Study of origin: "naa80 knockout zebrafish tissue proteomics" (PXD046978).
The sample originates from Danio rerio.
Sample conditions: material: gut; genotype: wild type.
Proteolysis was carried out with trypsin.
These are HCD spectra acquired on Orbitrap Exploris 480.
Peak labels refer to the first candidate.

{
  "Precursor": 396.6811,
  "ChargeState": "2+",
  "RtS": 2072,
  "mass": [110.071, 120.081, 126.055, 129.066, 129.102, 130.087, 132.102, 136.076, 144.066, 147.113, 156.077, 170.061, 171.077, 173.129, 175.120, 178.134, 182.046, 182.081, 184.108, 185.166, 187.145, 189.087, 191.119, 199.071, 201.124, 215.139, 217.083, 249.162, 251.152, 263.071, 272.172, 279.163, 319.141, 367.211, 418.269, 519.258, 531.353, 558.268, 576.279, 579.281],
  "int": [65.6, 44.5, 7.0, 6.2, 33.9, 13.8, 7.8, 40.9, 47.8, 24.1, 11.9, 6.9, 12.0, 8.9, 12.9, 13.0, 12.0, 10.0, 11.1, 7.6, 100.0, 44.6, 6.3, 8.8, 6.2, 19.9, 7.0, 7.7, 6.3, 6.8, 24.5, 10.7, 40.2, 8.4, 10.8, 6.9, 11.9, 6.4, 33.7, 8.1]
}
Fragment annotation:
- 110.071: imm H
- 136.076: imm Y
- 182.081: y1
- 189.087: a2
- 199.071: b2-18
- 217.083: b2
- 319.141: y2
- 519.258: y4
- 558.268: y5-18
- 576.279: y5
Likeliest peptide: DTGSIHY 95%
Modified residues: none
Calculated monoisotopic mass: 791.3450 Da
Intensity explained: 34%
Bond coverage: 4 of 6
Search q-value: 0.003
Taxon: Danio rerio
Peptide ends: one end was not made by the enzyme
Order not fixed by the main ion series: D1-T2, S4-I5